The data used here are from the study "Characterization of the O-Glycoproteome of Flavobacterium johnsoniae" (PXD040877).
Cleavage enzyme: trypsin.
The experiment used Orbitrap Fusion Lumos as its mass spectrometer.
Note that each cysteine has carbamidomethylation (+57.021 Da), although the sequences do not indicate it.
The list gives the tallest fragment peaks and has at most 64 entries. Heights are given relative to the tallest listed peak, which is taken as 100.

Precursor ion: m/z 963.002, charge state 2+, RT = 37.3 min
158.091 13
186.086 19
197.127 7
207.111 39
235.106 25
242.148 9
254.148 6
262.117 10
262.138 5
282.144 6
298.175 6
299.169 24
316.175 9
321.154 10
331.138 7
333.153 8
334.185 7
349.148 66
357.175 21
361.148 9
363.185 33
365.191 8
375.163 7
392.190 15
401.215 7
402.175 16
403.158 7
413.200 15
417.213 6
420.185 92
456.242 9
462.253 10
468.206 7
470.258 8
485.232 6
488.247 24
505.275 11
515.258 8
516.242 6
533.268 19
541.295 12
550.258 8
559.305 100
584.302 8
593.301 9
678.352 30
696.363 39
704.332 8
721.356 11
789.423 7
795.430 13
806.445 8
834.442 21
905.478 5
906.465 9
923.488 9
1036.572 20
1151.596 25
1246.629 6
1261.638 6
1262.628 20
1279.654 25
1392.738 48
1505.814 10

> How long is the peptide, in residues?
17 residues in total.

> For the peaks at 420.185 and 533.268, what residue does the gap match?
It works out to 113.083, which fits leucine or isoleucine (L/I) (residue mass 113.084).

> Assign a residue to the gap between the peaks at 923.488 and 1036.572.
The observed gap, 113.084, agrees with the residue mass of leucine or isoleucine (L/I), 113.084.

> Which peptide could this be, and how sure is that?
  SFNAILQDIQVHPVTDK, high, 99%

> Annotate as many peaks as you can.
y(5): 559.305
b(4): 420.185
b(3): 349.148
y(12): 1392.738
a(2): 207.111
y(6): 696.363
y(3): 363.185
y(6)-H2O: 678.352
y(11): 1279.654
y(10): 1151.596
b(2): 235.106
internal NAI: 299.169
internal LQD: 357.175
y(9): 1036.572
y(11)-NH3: 1262.628
internal NA: 186.086
b(5): 533.268
b(4)-H2O: 402.175
a(4): 392.190
internal PVTD: 413.200
y(7): 795.430
internal NA-CO: 158.091
y(5)-H2O: 541.295
a(5): 505.275
y(4): 462.253
internal FN: 262.117
a(3): 321.154
y(13): 1505.814
y(8): 923.488
internal LQ: 242.148
y(8)-NH3: 906.465
internal DIQV: 456.242
internal ILQD: 470.258
b(5)-H2O: 515.258
internal FNA: 333.153
internal QVH: 365.191
b(3)-H2O: 331.138
internal VHP: 334.185
b(4)-NH3: 403.158
internal PV: 197.127
internal QDIQ: 485.232
b(5)-NH3: 516.242
internal PVT: 298.175
y(11)-H2O: 1261.638
y(8)-H2O: 905.478
y(2): 262.138